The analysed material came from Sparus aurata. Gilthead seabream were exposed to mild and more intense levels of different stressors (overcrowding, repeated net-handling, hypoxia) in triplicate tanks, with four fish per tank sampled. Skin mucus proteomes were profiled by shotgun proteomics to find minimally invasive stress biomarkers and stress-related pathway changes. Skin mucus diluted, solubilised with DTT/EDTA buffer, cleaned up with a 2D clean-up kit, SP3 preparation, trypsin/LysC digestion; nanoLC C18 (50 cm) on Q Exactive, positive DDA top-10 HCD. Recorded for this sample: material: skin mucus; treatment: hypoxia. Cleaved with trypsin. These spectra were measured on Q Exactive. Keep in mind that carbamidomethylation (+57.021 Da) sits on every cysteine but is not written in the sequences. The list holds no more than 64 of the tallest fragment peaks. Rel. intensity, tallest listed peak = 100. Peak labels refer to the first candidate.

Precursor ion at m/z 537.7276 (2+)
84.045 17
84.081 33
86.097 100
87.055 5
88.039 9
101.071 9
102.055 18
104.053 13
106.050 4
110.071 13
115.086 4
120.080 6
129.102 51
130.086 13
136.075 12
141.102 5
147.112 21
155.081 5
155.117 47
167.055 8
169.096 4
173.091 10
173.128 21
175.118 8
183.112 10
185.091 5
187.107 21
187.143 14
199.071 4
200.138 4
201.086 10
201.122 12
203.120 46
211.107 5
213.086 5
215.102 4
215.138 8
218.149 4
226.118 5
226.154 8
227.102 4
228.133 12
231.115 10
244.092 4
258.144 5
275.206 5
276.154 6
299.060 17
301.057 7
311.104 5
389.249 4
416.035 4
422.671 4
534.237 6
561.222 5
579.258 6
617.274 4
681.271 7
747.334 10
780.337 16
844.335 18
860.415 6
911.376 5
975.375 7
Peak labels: {"y_1": 147.112, "y_2": 276.154, "y_4": 534.237, "y_5": 681.271, "y_6": 844.335, "y_6++": 422.671, "y_7": 975.375, "b_2": 231.115, "y_1-H2O": 129.102, "y_1-NH3": 130.086, "y_2-H2O": 258.144, "y_5-CH4SO": 617.274, "y_6-CH4SO": 780.337, "y_7-CH4SO": 911.376, "a_2": 203.120, "E-H2O immonium": 84.045, "K-NH3 immonium": 84.081, "E immonium": 102.055, "M immonium": 104.053, "Y immonium": 136.075}
Proposed sequence: VMYM(ox)EEEK, near certain
Modified residues: oxidation on M4
Monoisotopic mass: 1073.4409 Da
Precursor mass error: -0.3 ppm
Backbone bonds with an ion: 6 of 7
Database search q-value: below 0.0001
From protein: Heat shock protein 4b (HSPA4, A0A671WZR4)
Species: Sparus aurata
Observed mass: 1073.441 Da
Residues whose order the peaks leave open: none